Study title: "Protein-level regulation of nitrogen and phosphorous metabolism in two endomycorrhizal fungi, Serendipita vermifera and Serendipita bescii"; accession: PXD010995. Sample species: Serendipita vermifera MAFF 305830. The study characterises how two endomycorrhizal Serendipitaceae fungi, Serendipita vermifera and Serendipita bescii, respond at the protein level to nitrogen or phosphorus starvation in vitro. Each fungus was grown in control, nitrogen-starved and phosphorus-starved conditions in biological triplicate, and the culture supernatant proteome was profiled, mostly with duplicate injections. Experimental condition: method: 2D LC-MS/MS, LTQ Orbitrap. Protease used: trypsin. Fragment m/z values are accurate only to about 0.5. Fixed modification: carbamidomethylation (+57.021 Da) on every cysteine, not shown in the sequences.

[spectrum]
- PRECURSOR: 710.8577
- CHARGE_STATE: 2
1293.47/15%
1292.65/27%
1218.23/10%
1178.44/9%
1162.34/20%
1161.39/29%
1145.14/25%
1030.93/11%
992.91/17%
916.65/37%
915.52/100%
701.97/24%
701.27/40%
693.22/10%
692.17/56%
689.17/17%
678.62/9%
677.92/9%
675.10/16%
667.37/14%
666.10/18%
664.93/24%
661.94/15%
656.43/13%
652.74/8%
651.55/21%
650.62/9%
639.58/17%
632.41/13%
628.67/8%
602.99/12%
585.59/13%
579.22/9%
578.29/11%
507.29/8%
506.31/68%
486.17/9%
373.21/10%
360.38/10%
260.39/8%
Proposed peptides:
  KFDDPEVQSDIK: very strong, 99%
PTMs: none | Calculated monoisotopic mass: 1419.6882 Da | Mass error: +8.9 ppm | Matched intensity: 45% | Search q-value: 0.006 | Precursor neutral mass: 1419.701 Da | Residues whose order the peaks leave open: F2-D4, P5-E6, V7-D10, I11-K12
Peak annotations:
ion	m/z
y2	260.39
y6	689.17
y8	915.52
y11	1292.65
b4	506.31
b10	1161.39
b3-H2O	373.21
p-H2O(2+)	701.97
b4 M+1	507.29
y8 M+1	916.65
b10 M+1	1162.34
y11 M+1	1293.47